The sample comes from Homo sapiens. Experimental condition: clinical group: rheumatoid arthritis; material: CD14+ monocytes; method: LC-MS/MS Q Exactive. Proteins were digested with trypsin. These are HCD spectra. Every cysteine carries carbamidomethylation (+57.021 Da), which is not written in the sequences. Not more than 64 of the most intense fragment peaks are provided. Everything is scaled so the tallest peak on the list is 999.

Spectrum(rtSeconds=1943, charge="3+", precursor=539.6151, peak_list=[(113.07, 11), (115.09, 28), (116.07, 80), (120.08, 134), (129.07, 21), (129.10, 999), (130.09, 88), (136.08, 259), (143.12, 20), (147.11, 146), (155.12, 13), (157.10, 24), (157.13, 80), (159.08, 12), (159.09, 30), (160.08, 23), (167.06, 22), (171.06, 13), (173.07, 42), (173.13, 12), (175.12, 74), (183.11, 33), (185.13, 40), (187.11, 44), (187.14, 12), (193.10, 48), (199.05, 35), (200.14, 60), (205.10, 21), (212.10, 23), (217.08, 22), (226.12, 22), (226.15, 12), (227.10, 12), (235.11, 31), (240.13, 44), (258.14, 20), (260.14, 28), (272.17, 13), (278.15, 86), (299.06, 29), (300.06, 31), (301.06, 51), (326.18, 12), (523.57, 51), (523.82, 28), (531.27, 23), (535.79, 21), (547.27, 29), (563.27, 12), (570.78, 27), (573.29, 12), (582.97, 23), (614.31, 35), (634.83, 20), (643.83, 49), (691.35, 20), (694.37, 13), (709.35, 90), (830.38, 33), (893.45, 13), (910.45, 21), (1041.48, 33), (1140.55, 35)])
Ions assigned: {"imm(F)": 120.08, "y1-H2O": 129.10, "y1-NH3": 130.09, "y1": 147.11, "b2-NH3": 183.11, "b2": 200.14, "y2-H2O": 260.14, "y2": 278.15, "y8 2+": 535.79, "y10-H2O 2+": 634.83, "y10 2+": 643.83, "y11 2+": 709.35}
Likeliest peptide: AKMTDFDRFKVMK
Certainty: 0.90
Chemical formula: C72H117N19O19S2; Theoretical neutral mass: 1615.8215 Da; Precursor mass error: +1.2 ppm; Matched intensity: 51%; Bond coverage: 5 of 12; Organism: Homo sapiens; Observed mass: 1615.823 Da; Order not fixed by the main ion series: A1-K2, T4-D5, F6-V11